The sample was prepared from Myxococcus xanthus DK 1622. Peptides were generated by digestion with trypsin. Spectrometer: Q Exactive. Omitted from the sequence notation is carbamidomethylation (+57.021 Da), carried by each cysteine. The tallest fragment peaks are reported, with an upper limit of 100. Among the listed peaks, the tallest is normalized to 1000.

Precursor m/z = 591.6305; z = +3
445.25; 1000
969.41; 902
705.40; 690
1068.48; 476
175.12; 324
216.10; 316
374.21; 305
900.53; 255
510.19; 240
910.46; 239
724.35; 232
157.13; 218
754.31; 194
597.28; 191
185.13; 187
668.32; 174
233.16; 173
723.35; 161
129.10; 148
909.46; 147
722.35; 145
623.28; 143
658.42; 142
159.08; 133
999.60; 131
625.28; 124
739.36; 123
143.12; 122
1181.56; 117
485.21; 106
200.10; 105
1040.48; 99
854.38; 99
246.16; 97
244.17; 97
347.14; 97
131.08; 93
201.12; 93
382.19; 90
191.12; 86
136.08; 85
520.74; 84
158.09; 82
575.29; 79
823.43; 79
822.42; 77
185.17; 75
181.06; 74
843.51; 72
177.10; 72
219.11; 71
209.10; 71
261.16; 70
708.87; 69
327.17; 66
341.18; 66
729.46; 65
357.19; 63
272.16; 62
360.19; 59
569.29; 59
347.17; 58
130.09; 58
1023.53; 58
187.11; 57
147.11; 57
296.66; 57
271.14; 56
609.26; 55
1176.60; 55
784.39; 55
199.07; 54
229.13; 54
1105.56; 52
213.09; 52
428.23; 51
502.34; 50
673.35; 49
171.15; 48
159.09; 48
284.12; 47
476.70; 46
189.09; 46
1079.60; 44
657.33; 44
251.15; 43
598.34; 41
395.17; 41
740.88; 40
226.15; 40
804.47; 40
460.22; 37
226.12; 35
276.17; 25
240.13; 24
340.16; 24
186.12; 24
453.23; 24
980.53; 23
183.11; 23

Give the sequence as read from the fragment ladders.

The precursor has m/z 591.6305 and charge 3+, which gives a neutral mass of 1771.870 Da.

y ladder, starting at 19.018 for water plus a proton, read from the C-terminus:
y1 175.12: +156.10 = R
y2 246.16: +71.04 = A
y3 374.21: +128.05 = Q
y4 445.25: +71.04 = A
y6 705.40: +260.15 = tentatively F + L/I, order unknown
y7 804.47: +99.07 = V
y(n) 1105.56: +301.09 = tentatively D + W, order unknown
y(n) 1176.60: +71.04 = A
From the last y ion up to MH+: 596.28 = an unread stretch

b series | from N-terminus | start H+ (1.007):
b2 216.10: +215.09 = tentatively N + T, or Q + S, order unknown
b3 347.14: +131.04 = M
b4 460.22: +113.08 = L/I
b5 597.28: +137.06 = H
b6 668.32: +71.04 = A
b7 739.36: +71.04 = A
b8 854.38: +115.02 = D
b9 969.41: +115.03 = D
b10 1068.48: +99.07 = V
b11 1181.56: +113.08 = L/I

From b 1181.56, y 445.25 and the neutral mass: 147.07 = F

So far the sequence reads {215.09}MLHAADDVLFAQAR, with masses in place of the unread parts. Read L as L or I.

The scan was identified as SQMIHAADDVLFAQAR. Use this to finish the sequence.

- SQ: calculated 215.091, observed 215.09
Its calculated mass is 1771.868 Da, and the precursor gives 1771.870.

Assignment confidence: 0.99
Annotated peaks: 175.12 [y1 +R]; 246.16 [y2 +A]; 374.21 [y3 +Q]; 445.25 [y4 +A]; 296.66 [y5^2 +F]; 705.40 [y6 +L]; 804.47 [y7 +V]; 1105.56 [y10 +ADD]; 1176.60 [y11 +A]; 657.33 [y12^2 +H]; 216.10 [b2 +SQ]; 347.14 [b3 +M]; 460.22 [b4 +I]; 597.28 [b5 +H]; 668.32 [b6 +A]; 739.36 [b7 +A]; 854.38 [b8 +D]; 969.41 [b9 +D]; 485.21 [b9^2]; 1068.48 [b10 +V]; 1181.56 [b11 +L]; 158.09 [y1-NH3]; 229.13 [y2-NH3]; 357.19 [y3-NH3]; 428.23 [y4-NH3]; 575.29 [y5-NH3]; 199.07 [b2-NH3]; 476.70 [b9-NH3^2]; 569.29 [a5]; 1040.48 [a10]; 191.12 [int(FA-CO)]; 200.10 [int(AQ)]; 209.10 [int(HA)]; 219.11 [int(FA)]; 233.16 [int(LF-CO)]; 251.15 [int(IH)]; 261.16 [int(LF)]; 271.14 [int(AQA)]; 347.17 [int(FAQ)]; 382.19 [int(MIH)]; 395.17 [int(HAAD)]; 453.23 [int(MIHA)]